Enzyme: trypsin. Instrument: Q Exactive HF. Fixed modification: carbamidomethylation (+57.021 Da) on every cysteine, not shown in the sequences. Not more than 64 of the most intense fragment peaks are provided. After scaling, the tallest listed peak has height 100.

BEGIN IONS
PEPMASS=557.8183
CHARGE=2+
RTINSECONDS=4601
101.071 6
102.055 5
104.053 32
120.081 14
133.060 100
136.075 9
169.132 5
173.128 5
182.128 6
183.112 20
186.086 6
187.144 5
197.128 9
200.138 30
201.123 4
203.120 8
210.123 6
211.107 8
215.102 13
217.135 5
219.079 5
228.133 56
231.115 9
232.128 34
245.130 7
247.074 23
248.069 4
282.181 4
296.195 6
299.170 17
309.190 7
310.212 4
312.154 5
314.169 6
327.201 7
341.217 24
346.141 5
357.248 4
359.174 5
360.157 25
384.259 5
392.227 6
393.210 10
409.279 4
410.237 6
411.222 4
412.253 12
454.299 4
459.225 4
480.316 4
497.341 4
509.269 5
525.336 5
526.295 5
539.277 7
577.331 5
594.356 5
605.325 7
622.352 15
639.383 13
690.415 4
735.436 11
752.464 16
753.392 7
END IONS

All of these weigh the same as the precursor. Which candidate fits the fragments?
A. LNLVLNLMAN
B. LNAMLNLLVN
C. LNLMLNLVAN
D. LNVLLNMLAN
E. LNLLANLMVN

Choice E, LNLLANLMVN.

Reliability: very strong
Peak assignments:
- M immonium, 104.053
- y1, 133.060
- int. AN, 186.086
- a2, 200.138
- int. MV-CO, 203.120
- b2-H2O, 210.123
- b2-NH3, 211.107
- y2-NH3, 215.102
- int. LM-CO, 217.135
- b2, 228.133
- int. MV, 231.115
- y2, 232.128
- int. LM, 245.130
- int. LAN, 299.170
- b3, 341.217
- y3-NH3, 346.141
- int. NLM, 359.174
- int. NLLA, 412.253
- b4, 454.299
- y4-NH3, 459.225
- a5, 497.341
- b5, 525.336
- b6-NH3, 622.352
- b6, 639.383
- b7-NH3, 735.436
- b7, 752.464